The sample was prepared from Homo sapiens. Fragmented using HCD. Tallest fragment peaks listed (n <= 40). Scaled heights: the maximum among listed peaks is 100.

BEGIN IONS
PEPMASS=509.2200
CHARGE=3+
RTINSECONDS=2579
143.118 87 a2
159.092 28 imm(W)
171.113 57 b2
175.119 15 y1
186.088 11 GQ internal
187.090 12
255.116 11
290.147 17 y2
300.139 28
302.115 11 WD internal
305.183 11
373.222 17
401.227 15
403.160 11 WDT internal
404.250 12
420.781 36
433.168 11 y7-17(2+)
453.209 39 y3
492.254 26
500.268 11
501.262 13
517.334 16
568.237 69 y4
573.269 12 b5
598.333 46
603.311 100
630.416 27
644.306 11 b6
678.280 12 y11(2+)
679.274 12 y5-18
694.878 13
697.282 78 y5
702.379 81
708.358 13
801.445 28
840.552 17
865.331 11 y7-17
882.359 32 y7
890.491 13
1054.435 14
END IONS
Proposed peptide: GLWDTAGQEDYDR (90%)
Chemical formula: C65H92N18O25 | Error: -6.5 ppm | Cleavages seen: 8 of 12 | Order taken from the database: G1-L2, W3-T5, G7-Q8